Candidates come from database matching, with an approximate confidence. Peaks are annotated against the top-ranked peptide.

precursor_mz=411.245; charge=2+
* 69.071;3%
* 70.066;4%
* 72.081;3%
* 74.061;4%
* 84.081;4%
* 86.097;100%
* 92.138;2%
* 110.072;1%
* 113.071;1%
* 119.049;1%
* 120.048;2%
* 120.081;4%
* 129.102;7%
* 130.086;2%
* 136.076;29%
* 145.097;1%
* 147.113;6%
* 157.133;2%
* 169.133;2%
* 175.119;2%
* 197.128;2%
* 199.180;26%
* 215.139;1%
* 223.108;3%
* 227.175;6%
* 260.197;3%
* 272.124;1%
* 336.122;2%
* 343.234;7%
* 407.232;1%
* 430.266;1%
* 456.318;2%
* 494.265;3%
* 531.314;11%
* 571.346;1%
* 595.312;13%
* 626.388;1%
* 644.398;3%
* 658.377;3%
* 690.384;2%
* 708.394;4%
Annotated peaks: y1+ (147.113) | y2+ (260.197) | y3+ (407.232) | y4+ (494.265) | y5+ (595.312) | y6+ (708.394) | b2+ (227.175) | y1-H2O+ (129.102) | y1-NH3+ (130.086) | y4-CH4SO+ (430.266) | y5-CH4SO+ (531.314) | y6-CH4SO+ (644.398) | y6-H2O+ (690.384) | a2+ (199.180) | LT-H2O internal (197.128) | LT internal (215.139) | TSM(ox) internal (336.122) | imm T (74.061) | imm K-NH3 (84.081) | imm L/I (86.097)
Top hit: ILTSM(ox)LK (prob. 0.99)
Molecular formula: C36H68N8O11S
Theoretical neutral mass: 820.4728 Da
Cleavages seen: 6 of 6
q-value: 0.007
Measured neutral mass: 820.475 Da
Further peaks fit a co-eluting peptide: YSDLPVK [z=2] - y3+ (343.234) | y4+ (456.318) | y5+ (571.346) | y6+ (658.377)

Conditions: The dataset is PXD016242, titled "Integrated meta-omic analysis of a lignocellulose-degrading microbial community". Experimental condition: organism: SEM1b microbial consortium (Ruminiclostridium thermocellum, Coprothermobacter proteolyticus, Methanothermobacter thermautotrophicus and others); material: cells from culture; medium: spruce cellulose medium; time: 23 h. The digestion used trypsin. Run on Q Exactive, fragmented with HCD.